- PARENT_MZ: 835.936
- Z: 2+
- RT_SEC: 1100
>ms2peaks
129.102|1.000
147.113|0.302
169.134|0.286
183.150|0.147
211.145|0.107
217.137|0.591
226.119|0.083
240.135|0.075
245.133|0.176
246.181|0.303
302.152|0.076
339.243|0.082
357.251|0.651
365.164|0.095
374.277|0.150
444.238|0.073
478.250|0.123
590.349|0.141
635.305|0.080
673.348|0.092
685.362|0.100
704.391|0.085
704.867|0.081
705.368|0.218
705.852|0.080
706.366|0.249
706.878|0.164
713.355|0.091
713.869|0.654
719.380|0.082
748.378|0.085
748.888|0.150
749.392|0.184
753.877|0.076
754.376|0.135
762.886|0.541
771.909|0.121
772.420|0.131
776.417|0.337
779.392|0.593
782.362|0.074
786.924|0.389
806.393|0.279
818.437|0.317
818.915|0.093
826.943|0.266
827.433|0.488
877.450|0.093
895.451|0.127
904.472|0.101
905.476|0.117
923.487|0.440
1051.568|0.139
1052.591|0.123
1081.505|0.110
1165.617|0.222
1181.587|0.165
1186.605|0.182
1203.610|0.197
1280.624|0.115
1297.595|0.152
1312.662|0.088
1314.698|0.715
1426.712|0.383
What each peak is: y1 +K = 147.113, y2 +V = 246.181, y3 +K = 374.277, y5 +SE = 590.349, y6 +E = 719.380, y7 +G = 776.417, y8 +F = 923.487, y9 +K = 1051.568, y10 +N = 1165.617, y12 2+ +GF = 685.362, y13 +G = 1426.712, y13 2+ = 713.869, y14 2+ +M = 779.392, b2 +IM = 245.133, b3 +G = 302.152, b7 = 748.378, b8 +F = 895.451, b10 +GE = 1081.505, b12 +SE = 1297.595, b13 2+ +K = 713.355, b14 2+ +V = 762.886, y1-H2O = 129.102, y3-NH3 = 357.251, y8-H2O = 905.476, y13-H2O 2+ = 704.867, y13-NH3 2+ = 705.368, b8-H2O = 877.450, b14-H2O 2+ = 753.877, b14-NH3 2+ = 754.376, a2 = 217.137, prec-H2O 2+ = 826.943, prec-NH3 2+ = 827.433
Potential peptides:
1. IMGGFNKFGESEKVK: 99%
Mods: none
Bond coverage: 12 of 14
From protein: ABC transporter ATPase subunit (MMP0272, Q6M0J8)

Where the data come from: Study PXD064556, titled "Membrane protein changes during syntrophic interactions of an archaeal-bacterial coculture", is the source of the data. Organisms in this study: Nitratidesulfovibrio vulgaris str. Hildenborough and Methanococcus maripaludis S2. Recorded for this sample: treatment: monoculture; material: whole cells; medium: CCMA medium, anaerobic, 37 °C; time: stationary phase. The proteins had been digested by trypsin. The instrument was Orbitrap Exploris 480, and the fragmentation method was HCD.